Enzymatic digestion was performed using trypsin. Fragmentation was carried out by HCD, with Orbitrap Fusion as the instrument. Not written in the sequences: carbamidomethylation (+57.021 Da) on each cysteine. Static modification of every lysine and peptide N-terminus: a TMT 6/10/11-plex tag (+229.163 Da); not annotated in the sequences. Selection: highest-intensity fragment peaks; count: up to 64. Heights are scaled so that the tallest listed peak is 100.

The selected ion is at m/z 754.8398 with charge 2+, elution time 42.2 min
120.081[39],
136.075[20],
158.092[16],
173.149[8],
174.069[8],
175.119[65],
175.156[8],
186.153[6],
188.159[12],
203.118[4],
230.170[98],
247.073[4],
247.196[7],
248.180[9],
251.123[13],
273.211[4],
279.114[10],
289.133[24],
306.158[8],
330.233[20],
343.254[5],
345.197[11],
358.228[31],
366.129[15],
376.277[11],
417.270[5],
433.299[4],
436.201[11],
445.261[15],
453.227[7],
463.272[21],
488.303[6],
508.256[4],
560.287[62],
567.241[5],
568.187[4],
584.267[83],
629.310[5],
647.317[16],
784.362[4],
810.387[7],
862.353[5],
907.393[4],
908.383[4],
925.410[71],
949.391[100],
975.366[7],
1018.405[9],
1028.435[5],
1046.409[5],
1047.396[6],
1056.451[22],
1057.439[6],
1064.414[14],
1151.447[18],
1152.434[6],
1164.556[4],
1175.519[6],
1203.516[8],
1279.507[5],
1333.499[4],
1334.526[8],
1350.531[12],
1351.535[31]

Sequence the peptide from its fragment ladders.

The precursor ion (m/z 754.8398, charge 2+) has a neutral mass of 1507.665 Da.

With water plus a proton (19.018) as the starting point, the y ladder from the C-terminus reads:
y1 175.119: +156.101 = R
y2 306.158: +131.039 = M
y3 453.227: +147.069 = F
y4 584.267: +131.040 = M
y6 862.353: +278.086 = a mass that would fit D + Y, or M + M(+15.99)
y7 949.391: +87.038 = S
y8 1064.414: +115.023 = possibly D
y9 1151.447: +87.033 = S
Intact peptide (MH+) less the final y ion: 357.23 = Q with the terminal +229.16

The b series goes from the N-terminus, and its starting value is a proton (1.007):
b1 358.228: +357.221 = Q with the terminal +229.16
b2 445.261: +87.033 = S
b3 560.287: +115.026 = possibly D
b4 647.317: +87.030 = S
b5 810.387: +163.070 = Y
b6 925.410: +115.023 = D
b7 1056.451: +131.041 = M
b8 1203.516: +147.065 = F
Last b -> MH+ - H2O (whole peptide): 287.15 = a mass that would fit M + R, or T + W

Combined: QS[115.026]SYDMFMR. These steps give only the mass of each gap.

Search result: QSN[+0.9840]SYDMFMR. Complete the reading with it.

115.026 Da is N[+0.9840], whose residues add up to 115.027.
The whole peptide comes to 1507.664 Da, against 1507.665 measured.

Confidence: 99%
Annotation: imm(F) = 120.081; imm(Y) = 136.075; y1-NH3 = 158.092; y1 = 175.119; intact tag = 230.170; internal DM = 247.073; internal MF-CO = 251.123; internal MF = 279.114; y2-NH3 = 289.133; y2 = 306.158; a1 = 330.233; b1 = 358.228; internal N[+0.9840]SY = 366.129; a2 = 417.270; y3-NH3 = 436.201; b2 = 445.261; y3 = 453.227; b3 = 560.287; y4-NH3 = 567.241; y4 = 584.267; b4-H2O = 629.310; b4 = 647.317; b5 = 810.387; y6 = 862.353; b6-H2O = 907.393; b6-NH3 = 908.383; b6 = 925.410; y7 = 949.391; y8-H2O = 1046.409; y8-NH3 = 1047.396; b7 = 1056.451; y8 = 1064.414; y9 = 1151.447; a8 = 1175.519; b8 = 1203.516